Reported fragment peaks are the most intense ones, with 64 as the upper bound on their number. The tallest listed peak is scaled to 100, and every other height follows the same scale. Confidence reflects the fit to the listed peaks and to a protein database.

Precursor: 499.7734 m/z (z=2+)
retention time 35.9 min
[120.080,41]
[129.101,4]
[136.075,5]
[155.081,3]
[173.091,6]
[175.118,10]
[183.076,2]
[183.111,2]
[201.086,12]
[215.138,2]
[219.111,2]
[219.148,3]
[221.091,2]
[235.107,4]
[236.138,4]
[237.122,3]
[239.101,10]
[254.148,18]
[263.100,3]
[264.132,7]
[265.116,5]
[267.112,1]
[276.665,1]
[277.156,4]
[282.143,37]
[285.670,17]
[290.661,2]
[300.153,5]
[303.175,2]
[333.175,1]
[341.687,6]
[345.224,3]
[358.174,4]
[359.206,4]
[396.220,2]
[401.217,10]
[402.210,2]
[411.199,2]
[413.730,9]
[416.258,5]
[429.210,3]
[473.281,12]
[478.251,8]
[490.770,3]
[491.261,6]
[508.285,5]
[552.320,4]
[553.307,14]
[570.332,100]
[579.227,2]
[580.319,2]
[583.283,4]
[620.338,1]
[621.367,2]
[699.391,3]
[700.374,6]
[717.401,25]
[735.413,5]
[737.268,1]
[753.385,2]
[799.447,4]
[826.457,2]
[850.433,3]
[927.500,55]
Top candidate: AE(-h2o)VFPGLQR (0.85)
Modifications: dehydration on E2
Chemical formula: C46H71N13O12
Calculated monoisotopic mass: 997.5345 Da
Intensity explained: 74%
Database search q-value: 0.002
Observed mass: 997.532 Da
Ions assigned:
mz,ion
570.332,y5
927.500,y8
120.080,immonium F
282.143,b3
717.401,y6
254.148,a3
285.670,y5²⁺
553.307,y5-NH3
473.281,y4
401.217,a4
175.118,y1
264.132,b3-H2O
491.261,parent-NH3²⁺
700.374,y6-NH3
416.258,y3
583.283,b6
358.174,internal E(-h2o)VF
359.206,y6²⁺
277.156,y5-NH3²⁺
799.447,y7-NH3
155.081,a2
490.770,parent-H2O²⁺
429.210,b4
396.220,internal PGLQ
183.076,b2
303.175,y2
411.199,b4-H2O

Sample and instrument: The sample was sourced from Caenorhabditis elegans. Experimental condition: material: embryos; treatment: heat stress (26 °C); extract: GFP-Trap immunoprecipitation. The proteins were cleaved with trypsin. Instrument and fragmentation method: Orbitrap Exploris 480, HCD.